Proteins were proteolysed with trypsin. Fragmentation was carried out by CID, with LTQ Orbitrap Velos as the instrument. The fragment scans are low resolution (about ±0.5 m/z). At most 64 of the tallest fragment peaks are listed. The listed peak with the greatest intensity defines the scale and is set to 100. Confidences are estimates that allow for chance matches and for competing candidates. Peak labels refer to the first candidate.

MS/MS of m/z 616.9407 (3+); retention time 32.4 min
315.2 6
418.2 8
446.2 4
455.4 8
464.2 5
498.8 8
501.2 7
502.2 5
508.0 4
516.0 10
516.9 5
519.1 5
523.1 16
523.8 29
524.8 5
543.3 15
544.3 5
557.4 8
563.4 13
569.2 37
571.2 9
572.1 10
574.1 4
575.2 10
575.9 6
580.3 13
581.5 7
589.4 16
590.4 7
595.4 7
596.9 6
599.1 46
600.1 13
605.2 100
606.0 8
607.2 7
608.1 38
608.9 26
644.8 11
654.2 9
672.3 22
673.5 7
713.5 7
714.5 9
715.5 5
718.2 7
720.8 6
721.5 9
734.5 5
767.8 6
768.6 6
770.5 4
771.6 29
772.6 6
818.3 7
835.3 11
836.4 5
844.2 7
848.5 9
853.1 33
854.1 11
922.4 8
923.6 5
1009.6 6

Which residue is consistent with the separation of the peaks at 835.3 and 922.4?
The observed gap, 87.1, agrees with the residue mass of serine (S), 87.0.

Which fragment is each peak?
y14(3+) (569.2); y14(2+) (853.1); y13(2+) (771.6); y6 (672.3); b10(2+) (589.4); y5 (543.3); b10-H2O(2+) (580.3); y7 (835.3); b11-H2O(2+) (644.8); b11(2+) or y6-H2O (654.2); y8 (922.4); b8-H2O(2+) (455.4); y7(2+) (418.2); b12(2+) (718.2); y6 iso1 (673.5); y7-NH3 (818.3); y3 (315.2); y12(2+) (720.8); b13(2+) (767.8); y9 (1009.6); y7 iso1 (836.4); b8(2+) (464.2); y8 iso1 (923.6); y5 iso1 (544.3)

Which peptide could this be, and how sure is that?
GSYTM[Oxidation]HFSSYEEVPAK
Chance of being right: 99%

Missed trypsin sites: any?
The peptide contains none.

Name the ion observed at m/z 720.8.
Ion: y12(2+). m/z: 720.8. Corresponds to the last 12 residues (MHFSSYEEVPAK), charge 2+.

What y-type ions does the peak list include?
y3, y5, y6, y7, y8, y9, y12, y13 and y14.

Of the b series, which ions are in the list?
b8, b10, b12 and b13.